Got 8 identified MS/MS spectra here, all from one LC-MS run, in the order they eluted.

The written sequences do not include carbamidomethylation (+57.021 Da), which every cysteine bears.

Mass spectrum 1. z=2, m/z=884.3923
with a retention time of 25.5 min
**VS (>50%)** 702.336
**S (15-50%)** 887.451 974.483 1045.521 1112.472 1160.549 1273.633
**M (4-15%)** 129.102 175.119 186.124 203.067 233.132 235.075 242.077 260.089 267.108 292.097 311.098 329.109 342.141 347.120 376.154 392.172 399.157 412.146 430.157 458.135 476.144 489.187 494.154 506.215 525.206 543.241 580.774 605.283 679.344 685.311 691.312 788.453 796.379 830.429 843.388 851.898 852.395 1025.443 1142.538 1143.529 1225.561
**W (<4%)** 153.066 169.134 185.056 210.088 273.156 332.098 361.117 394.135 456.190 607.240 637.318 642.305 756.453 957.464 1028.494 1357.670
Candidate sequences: {"DSGSM[Oxidation]IDASGKPVNGCR via the M+1 peak": "99%"}
Intensity explained: 76% | Cleavages seen: 14 of 16 | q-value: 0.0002 | Order not fixed by the main ion series: D1-S2, G15-C16
Interpreted peaks: y1 175.119; y3 392.172; y4 506.215; y5 605.283; y6 702.336; y7 830.429; y8 887.451; y9 974.483; y10 1045.521; y11 1160.549; y11++ 580.774; y12 1273.633; y12++ 637.318; b2 203.067; b3 260.089; b4 347.120; b5 494.154; b6 607.240; y4-NH3 489.187; y6-NH3 685.311; y9-NH3 957.464; y10-NH3 1028.494; y11-H2O 1142.538; y11-NH3 1143.529; b2-H2O 185.056; b3-H2O 242.077; b4-H2O 329.109; b5-CH4SO 430.157; b5-H2O 476.144; b6-CH4SO 543.241; parent-CH4SO++ 851.898; int GK 186.124; int SM[Oxidation] 235.075; int SGK 273.156; int GSM[Oxidation] 292.097; int M[Oxidation]ID 376.154; parent-CH4SO++ iso1 852.395

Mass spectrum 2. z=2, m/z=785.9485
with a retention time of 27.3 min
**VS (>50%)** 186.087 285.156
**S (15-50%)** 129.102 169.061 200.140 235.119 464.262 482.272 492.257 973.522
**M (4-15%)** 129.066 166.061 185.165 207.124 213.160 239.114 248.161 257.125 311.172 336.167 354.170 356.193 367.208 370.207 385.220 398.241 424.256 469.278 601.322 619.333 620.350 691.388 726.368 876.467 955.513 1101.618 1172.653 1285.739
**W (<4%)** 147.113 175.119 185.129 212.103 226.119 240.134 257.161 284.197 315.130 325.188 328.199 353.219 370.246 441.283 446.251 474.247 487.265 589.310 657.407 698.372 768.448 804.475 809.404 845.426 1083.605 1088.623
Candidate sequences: {"GQVLAKPGSIHPHTK via the M+1 peak": "99%"}
Intensity explained: 83% | Cleavages seen: 11 of 14 | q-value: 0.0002 | Order not fixed by the main ion series: G1-Q2, G8-I10
Interpreted peaks: y1 147.113; y2 248.161; y3 385.220; y4 482.272; y5 619.333; y8 876.467; y9 973.522; y9++ 487.265; y10 1101.618; y11 1172.653; y12 1285.739; b2 186.087; b3 285.156; b4 398.241; b5 469.278; b11 1088.623; y1-H2O 129.102; y3-H2O 367.208; y4-H2O 464.262; y5-H2O 601.322; y9-H2O 955.513; y10-H2O 1083.605; b2-NH3 169.061; a3 257.161; a4 370.246; a5 441.283; int LA 185.129; int VL-CO 185.165; int AK 200.140; int HP-CO 207.124; int VL 213.160; int HP 235.119; int HT 239.114; int VLA 284.197; int PHT 336.167; int KPGS 370.207; int PGSIH 492.257; int PGSIHP 589.310

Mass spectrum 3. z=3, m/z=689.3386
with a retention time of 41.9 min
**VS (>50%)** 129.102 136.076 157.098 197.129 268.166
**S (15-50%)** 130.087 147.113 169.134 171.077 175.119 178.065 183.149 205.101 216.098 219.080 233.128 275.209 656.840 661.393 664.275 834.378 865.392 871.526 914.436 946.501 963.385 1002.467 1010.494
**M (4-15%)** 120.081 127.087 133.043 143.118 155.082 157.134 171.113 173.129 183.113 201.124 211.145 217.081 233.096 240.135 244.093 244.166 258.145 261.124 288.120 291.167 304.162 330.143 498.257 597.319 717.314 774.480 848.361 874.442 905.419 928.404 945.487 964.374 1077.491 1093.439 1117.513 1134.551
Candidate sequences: {"DMTNRTEDETPLSEAVKK via the M+2 peak": "90%"}
Intensity explained: 23% | Cleavages seen: 7 of 17 | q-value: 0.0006 | Order not fixed by the main ion series: D1-E7, E9-T10, S13-V16
Interpreted peaks: y1 147.113; y2 275.209; y6 661.393; y7 774.480; y8 871.526; b7 848.361; b8 963.385; y1-H2O 129.102; y1-NH3 130.087; a2 219.080

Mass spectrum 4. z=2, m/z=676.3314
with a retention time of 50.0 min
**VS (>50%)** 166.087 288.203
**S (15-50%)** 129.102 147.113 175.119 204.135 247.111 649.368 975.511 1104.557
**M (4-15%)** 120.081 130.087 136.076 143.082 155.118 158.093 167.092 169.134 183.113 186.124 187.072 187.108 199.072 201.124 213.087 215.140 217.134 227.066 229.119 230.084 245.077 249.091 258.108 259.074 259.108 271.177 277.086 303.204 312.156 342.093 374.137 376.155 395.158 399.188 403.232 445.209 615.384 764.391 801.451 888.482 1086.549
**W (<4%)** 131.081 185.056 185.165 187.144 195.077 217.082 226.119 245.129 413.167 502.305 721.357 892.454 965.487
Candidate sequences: {"VM[Oxidation]ESSGELVDIR via the M+1 peak": "90%"}
Intensity explained: 38% | Cleavages seen: 9 of 11 | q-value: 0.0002 | Order not fixed by the main ion series: V1-M2, G6-E7
Interpreted peaks: y1 175.119; y2 288.203; y3 403.232; y4 502.305; y5 615.384; y7 801.451; y8 888.482; y9 975.511; y10 1104.557; b2 247.111; b3 376.155; y1-NH3 158.093; y2-NH3 271.177; y10-H2O 1086.549; b2-CH4SO 183.113; b3-CH4SO 312.156; b4-CH4SO 399.188

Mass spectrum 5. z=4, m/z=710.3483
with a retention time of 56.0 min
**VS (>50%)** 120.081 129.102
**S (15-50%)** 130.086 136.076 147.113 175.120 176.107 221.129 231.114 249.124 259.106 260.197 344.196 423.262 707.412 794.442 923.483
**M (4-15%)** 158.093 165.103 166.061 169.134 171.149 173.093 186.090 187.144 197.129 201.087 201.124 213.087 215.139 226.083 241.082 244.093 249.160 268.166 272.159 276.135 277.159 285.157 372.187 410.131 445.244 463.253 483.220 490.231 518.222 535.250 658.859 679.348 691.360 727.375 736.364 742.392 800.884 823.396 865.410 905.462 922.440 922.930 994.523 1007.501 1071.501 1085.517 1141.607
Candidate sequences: {"FTLTAGKDGIHSENEENAESGNIYIK via the M+1 peak": "98%"}
Intensity explained: 73% | Cleavages seen: 14 of 25 | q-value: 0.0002 | Order not fixed by the main ion series: F1-T2, L3-T4, A5-H11, S12-E13, G21-I23
Interpreted peaks: y1 147.113; y2 260.197; y3 423.262; y6 707.412; y7 794.442; y8 923.483; y9 994.523; b2 249.124; b4 463.253; b11 1141.607; b13++ 679.348; b14++ 736.364; b15++ 800.884; b16++ 865.410; b17++ 922.440; y1-H2O 129.102; y1-NH3 130.086; y8-H2O 905.462; b2-H2O 231.114; b3-H2O 344.196; b4-H2O 445.244; a2 221.129; int NA-CO 158.093; int TA 173.093; int NA 186.090; int TL-CO 187.144; int TL-H2O 197.129; int AE 201.087; int TL 215.139; int EN-H2O 226.083; int EN 244.093; int SGN 259.106; int GNI 285.157; int AGKD 372.187; immonium F 120.081; immonium Y 136.076

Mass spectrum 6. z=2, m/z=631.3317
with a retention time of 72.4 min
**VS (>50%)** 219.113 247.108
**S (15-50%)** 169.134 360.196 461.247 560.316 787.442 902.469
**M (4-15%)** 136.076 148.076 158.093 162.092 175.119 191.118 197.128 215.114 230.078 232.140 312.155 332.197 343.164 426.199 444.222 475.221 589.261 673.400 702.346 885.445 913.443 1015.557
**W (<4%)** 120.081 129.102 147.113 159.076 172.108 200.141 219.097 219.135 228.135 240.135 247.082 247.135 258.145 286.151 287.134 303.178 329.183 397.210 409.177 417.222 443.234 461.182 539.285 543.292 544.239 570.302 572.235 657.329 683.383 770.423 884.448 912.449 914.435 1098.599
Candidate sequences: {"[Delta:H(2)C(2)]-YGIDNLVTGAGR": "85%"}
Precursor error: +2.1 ppm | Intensity explained: 82% | Cleavages seen: 10 of 11 | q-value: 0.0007 | Order not fixed by the main ion series: Y1-G2
Interpreted peaks: y1 175.119; y2 232.140; y3 303.178; y5 461.247; y6 560.316; y7 673.400; y8 787.442; y10 1015.557; b2 247.108; b3 360.196; b4 475.221; b5 589.261; b6 702.346; b8 902.469; y1-NH3 158.093; y2-NH3 215.114; y3-NH3 286.151; y5-H2O 443.234; y5-NH3 444.222; y6-NH3 543.292; y8-NH3 770.423; b5-NH3 572.235; b8-H2O 884.448; b8-NH3 885.445; a1 162.092; a2 219.113; a3 332.197; int TG 159.076; int NL-CO 200.141; int NL 228.135; int DN 230.078; int VTG-H2O 240.135; int VTG 258.145; int TGAG 287.134; int VTGA 329.183; int IDN 343.164; immonium Y 136.076

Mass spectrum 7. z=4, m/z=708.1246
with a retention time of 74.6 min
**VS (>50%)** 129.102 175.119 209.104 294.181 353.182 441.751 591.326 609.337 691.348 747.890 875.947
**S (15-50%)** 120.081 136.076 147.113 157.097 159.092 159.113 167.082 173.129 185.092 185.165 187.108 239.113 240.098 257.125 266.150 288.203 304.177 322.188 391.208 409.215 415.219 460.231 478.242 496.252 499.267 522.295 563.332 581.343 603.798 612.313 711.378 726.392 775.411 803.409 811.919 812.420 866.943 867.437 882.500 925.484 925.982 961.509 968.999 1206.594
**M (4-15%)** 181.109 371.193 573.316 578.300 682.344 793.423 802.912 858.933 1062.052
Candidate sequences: {"HALSSIPSVSVQQLGTPEDRYFQIR via the M+1 peak": "99%"}
Intensity explained: 78% | Cleavages seen: 19 of 24 | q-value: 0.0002 | Order not fixed by the main ion series: H1-A2, G15-T16, P17-E18, F22-Q23
Interpreted peaks: y1 175.119; y2 288.203; y4 563.332; y5 726.392; y6 882.500; y6++ 441.751; y7++ 499.267; y9++ 612.313; y11++ 691.348; y12++ 747.890; y13++ 811.919; y14++ 875.947; y15++ 925.484; y16++ 968.999; y18++ 1062.052; b2 209.104; b3 322.188; b5 496.252; b6 609.337; b8 793.423; y9-NH3 1206.594; y9-NH3++ 603.798; y11-H2O++ 682.344; y13-H2O++ 802.912; y13-NH3++ 803.409; y14-H2O++ 866.943; y14-NH3++ 867.437; b3-H2O 304.177; b4-H2O 391.208; b5-H2O 478.242; b6-H2O 591.326; b8-H2O 775.411; b10-H2O 961.509; a2 181.109; a6 581.343; int PS-CO 157.097; int SV-CO 159.113; int PS-H2O 167.082; int PS 185.092; int SV 187.108; int QQ 257.125; int PSVS 371.193; immonium F 120.081; immonium Y 136.076; y13++ iso1 812.420; y15++ iso1 925.982

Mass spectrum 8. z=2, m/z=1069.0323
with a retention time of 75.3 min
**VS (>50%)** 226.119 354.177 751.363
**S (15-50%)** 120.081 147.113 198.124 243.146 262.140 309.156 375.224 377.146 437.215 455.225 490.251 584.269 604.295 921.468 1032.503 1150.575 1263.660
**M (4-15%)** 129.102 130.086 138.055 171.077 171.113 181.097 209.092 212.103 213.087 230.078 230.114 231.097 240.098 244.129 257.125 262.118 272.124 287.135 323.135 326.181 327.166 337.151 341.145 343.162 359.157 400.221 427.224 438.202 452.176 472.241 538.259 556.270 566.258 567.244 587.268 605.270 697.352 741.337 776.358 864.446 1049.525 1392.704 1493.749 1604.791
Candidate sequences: {"TSTPQQTEITQGIFNDLDK via the M+1 peak": "99%"}
Intensity explained: 84% | Cleavages seen: 13 of 18 | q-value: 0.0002 | Order not fixed by the main ion series: T1-Q6
Interpreted peaks: y1 147.113; y2 262.140; y3 375.224; y4 490.251; y5 604.295; y6 751.363; y7 864.446; y8 921.468; y9 1049.525; y10 1150.575; y11 1263.660; y12 1392.704; y13 1493.749; y1-H2O 129.102; y1-NH3 130.086; y2-H2O 244.129; y4-H2O 472.241; y5-NH3 587.268; y9-NH3 1032.503; y14-NH3 1604.791; b2-H2O 171.077; b3-H2O 272.124; int GI 171.113; int PQ-CO 198.124; int QT-H2O 212.103; int TE-H2O 213.087; int PQ 226.119; int ND 230.078; int QT 230.114; int TE 231.097; int QQ 257.125; int FN 262.118; int TQG 287.135; int TPQ-H2O 309.156; int TPQ 327.166; int QTE-H2O 341.145; int NDL 343.162; int PQQ 354.177; int QTE 359.157; int FND 377.146; int ITQG 400.221; int TPQQ 455.225; int PQQTE 584.269; int PQQTEI 697.352; immonium F 120.081

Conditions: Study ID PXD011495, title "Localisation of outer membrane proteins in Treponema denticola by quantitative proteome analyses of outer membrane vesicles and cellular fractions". The specimen is from Treponema denticola ATCC 35405. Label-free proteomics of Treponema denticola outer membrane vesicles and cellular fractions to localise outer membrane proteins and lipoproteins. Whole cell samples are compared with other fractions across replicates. The sample: strain: ATCC 35405. Proteins were proteolysed with trypsin. The measurements used Q Exactive as the mass spectrometer and HCD for fragmentation.